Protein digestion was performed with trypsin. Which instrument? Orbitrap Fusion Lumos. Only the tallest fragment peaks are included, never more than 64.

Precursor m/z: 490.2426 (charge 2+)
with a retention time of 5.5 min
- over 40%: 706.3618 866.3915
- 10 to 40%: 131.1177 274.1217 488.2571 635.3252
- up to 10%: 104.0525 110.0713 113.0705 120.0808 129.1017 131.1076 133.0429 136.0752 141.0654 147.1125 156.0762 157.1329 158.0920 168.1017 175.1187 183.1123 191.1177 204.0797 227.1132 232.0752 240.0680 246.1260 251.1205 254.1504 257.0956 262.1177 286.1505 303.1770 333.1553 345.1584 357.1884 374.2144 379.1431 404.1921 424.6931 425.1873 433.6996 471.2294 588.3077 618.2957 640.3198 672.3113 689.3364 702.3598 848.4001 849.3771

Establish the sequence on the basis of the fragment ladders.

With a charge of 2+, the precursor at m/z 490.2426 amounts to 978.471 Da as a neutral molecule.

With water plus a proton (19.018) as the starting point, the y ladder from the C-terminus reads:
y1 175.1187: +156.1009 = R
y2 303.1770: +128.0583 = Q
y3 374.2144: +71.0374 = A
y4 488.2571: +114.0427 = N
y5 635.3252: +147.0681 = F
y6 706.3618: +71.0366 = A
y7 866.3915: +160.0297 = C(+57.02)
Remainder from the last y ion to MH+: 113.09 = L/I

Reading the b ions from the N-terminus, with a proton (1.007) as the start:
b2 274.1217: +273.1144 = maybe C(+57.02) + L/I, or S + W; order not shown
b3 345.1584: +71.0367 = A

So the match is IC[+57.0215]AFNAQR, and its mass works out to 978.471 Da. Telling L from I takes more than these masses.

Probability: 0.99
Explained peaks:
mz,ion
706.3618,y6
866.3915,y7
635.3252,y5
274.1217,b2
488.2571,y4
175.1187,y1
204.0797,int C[+57.0215]A-CO
246.1260,a2
374.2144,y3
232.0752,int C[+57.0215]A
133.0429,Imm-C(cam)
120.0808,Imm-F
286.1505,y2-NH3
345.1584,b3
425.1873,y7-NH3++
689.3364,y6-NH3
433.6996,y7++
471.2294,y4-NH3
379.1431,int C[+57.0215]AF
333.1553,int AFN
303.1770,y2
618.2957,y5-NH3
357.1884,y3-NH3
404.1921,int AFNA
158.0920,y1-NH3
262.1177,int FN